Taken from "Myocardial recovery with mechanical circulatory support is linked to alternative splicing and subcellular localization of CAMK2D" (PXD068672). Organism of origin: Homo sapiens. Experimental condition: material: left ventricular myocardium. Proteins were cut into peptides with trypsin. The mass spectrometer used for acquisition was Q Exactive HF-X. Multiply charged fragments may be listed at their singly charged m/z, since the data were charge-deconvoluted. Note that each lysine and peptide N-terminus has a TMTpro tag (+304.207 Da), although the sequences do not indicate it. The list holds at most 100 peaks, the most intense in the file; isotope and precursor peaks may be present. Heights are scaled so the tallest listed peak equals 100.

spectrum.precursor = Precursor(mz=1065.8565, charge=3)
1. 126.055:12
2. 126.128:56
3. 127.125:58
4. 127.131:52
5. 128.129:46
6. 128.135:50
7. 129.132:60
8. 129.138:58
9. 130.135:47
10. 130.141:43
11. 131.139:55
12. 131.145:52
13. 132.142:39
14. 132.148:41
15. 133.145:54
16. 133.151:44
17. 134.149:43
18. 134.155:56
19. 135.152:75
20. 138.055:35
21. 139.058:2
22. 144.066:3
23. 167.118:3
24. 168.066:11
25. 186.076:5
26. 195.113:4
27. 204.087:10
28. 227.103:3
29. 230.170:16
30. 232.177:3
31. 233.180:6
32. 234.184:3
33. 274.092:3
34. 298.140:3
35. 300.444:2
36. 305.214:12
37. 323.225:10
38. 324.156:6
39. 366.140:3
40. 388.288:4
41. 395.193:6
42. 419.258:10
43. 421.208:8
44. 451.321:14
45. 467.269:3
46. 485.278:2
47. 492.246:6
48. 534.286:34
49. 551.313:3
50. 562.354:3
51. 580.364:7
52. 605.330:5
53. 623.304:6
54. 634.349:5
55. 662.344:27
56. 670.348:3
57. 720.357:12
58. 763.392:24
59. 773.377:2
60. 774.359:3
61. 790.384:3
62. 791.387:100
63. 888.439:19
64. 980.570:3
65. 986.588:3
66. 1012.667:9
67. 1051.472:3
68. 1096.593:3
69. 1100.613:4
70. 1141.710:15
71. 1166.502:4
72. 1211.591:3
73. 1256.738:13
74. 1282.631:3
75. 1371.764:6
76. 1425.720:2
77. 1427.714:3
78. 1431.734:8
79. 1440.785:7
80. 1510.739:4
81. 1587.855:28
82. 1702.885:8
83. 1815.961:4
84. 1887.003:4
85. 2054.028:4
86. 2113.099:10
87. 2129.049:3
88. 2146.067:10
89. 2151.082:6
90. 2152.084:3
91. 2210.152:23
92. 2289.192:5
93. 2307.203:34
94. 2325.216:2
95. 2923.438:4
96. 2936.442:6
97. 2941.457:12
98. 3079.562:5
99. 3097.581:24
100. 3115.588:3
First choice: NDQEPPPEALDFS[Phospho]DDEKEK
Match confidence: firm, 99%
Modifications: phosphorylation on S13; Formula: C117[13C]21H215N26[15N]6O51P; Precursor mass error: -0.0 ppm; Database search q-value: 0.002; From protein: H/ACA ribonucleoprotein complex non-core subunit NAF1 (NAF1, Q96HR8); Protein's organism: Homo sapiens
Fragment ions: b4 (791.387), reporter ion (135.152), reporter ion (129.132), reporter ion (127.125), reporter ion (129.138), reporter ion (126.128), reporter ion (134.155), reporter ion (131.139), reporter ion (133.145), reporter ion (127.131), reporter ion (131.145), reporter ion (128.135), reporter ion (130.135), reporter ion (128.129), reporter ion (133.151), reporter ion (134.149), reporter ion (130.141), reporter ion (132.148), reporter ion (132.142), b2 (534.286), y15-H3PO4 (2307.203), y8-H3PO4 (1587.855), b3 (662.344), a4 (763.392), y14-H3PO4 (2210.152), b5 (888.439), y4 (1141.710), y1 (451.321), y5 (1256.738), whole tag (305.214), y13-H3PO4 (2113.099), b1 (419.258), y3 (1012.667), y9-H3PO4 (1702.885), EPPP internal (421.208), y7-H3PO4 (1440.785), y2 (580.364), PPEALD internal (623.304), PPPEA internal (492.246), PPEA internal (395.193), y6 (1371.764), EPP internal (324.156), PPPEAL internal (605.330), a3 (634.349), y10-H3PO4 (1815.961), y11-H3PO4 (1887.003), b11 (1510.739), PP internal (195.113), y2-H2O (562.354), b9 (1282.631), b8 (1211.591), b4-NH3 (774.359), EP internal (227.103), PP-CO internal (167.118), PEA internal (298.140), b4-H2O (773.377)